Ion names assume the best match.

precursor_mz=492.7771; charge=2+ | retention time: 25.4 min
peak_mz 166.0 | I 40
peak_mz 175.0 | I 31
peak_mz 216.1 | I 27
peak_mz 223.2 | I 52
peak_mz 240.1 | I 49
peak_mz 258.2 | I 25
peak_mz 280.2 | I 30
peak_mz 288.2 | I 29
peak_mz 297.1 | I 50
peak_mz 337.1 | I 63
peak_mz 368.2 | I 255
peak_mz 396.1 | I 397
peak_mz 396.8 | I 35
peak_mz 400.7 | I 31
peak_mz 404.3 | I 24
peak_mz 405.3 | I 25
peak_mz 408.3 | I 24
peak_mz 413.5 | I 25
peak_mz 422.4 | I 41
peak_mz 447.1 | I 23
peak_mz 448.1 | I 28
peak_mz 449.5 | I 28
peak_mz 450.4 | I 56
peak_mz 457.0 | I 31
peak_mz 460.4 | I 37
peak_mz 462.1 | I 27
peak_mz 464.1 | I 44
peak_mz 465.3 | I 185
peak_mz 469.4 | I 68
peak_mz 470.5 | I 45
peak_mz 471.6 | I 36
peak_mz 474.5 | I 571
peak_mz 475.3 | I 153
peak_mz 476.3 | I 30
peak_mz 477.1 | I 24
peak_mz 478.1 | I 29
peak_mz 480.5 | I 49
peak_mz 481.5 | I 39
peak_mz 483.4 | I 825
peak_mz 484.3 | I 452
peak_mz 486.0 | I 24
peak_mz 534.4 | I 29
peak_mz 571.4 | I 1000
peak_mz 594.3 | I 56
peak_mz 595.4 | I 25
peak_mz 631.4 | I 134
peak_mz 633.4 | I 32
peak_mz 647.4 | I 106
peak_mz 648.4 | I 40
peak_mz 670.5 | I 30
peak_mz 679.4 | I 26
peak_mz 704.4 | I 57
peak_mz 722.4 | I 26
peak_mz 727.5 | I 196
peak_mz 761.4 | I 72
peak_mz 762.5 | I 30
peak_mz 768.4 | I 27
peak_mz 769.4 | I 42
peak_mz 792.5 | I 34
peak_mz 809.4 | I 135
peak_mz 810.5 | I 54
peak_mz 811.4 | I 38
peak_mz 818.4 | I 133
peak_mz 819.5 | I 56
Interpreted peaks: 175.0 is y1, 240.1 is b2-H2O, 258.2 is b2, 288.2 is y2, 297.1 is b3-H2O, 396.1 is b4-H2O, 571.4 is y5, 670.5 is y6, 679.4 is b7-H2O, 727.5 is y7, 792.5 is b8-H2O
Candidate peptides: {"EQGVSPVIR": 0.99}
Modified residues: none
Bond coverage: 5 of 8
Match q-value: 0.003
Taxon: Haloferax volcanii
Precursor neutral mass: 983.540 Da
Residues whose order the peaks leave open: E1-Q2, S5-V7

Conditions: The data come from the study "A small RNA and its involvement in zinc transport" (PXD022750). organism=Haloferax volcanii. Recorded for this sample: strain: H66; genotype: wild type; material: cells; extract: cytosolic fraction; medium: Hv-Ca medium with uracil; time: exponential phase (OD650 0.6-0.74). The digesting enzyme was trypsin. Fragment spectra were generated by CID and measured on LTQ Orbitrap Velos. Expect fragment mass errors of up to 0.5 m/z.